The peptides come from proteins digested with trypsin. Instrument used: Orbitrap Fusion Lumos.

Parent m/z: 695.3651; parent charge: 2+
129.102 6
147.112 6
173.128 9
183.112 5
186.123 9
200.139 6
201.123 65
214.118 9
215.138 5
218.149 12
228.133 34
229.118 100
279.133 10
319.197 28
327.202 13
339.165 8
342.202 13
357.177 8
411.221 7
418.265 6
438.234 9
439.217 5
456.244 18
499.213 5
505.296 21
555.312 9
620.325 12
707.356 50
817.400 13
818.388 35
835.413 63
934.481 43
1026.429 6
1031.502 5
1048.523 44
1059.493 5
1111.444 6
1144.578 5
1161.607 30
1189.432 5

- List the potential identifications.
  VELNVQSDSVTAK
Match confidence: 0.99

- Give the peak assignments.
  y1 +K = 147.11 | y2 +A = 218.15 | y3 +T = 319.20 | y4 +V = 418.27 | y5 +S = 505.30 | y6 +D = 620.33 | y7 +S = 707.36 | y8 +Q = 835.41 | y9 +V = 934.48 | y10 +N = 1048.52 | y11 +L = 1161.61 | b2 +VE = 229.12 | b3 +L = 342.20 | b4 +N = 456.24 | b5 +V = 555.31 | y1-H2O = 129.10 | y2-H2O = 200.14 | y8-H2O = 817.40 | y8-NH3 = 818.39 | y10-NH3 = 1031.50 | y11-NH3 = 1144.58 | b4-H2O = 438.23 | b4-NH3 = 439.22 | a2 = 201.12 | internal NV-CO = 186.12 | internal NV = 214.12 | internal LN = 228.13 | internal LNV = 327.20 | internal ELN-H2O = 339.17 | internal ELN = 357.18

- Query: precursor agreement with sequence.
  Against the calculated m/z of 695.3646, the error is +0.7 ppm.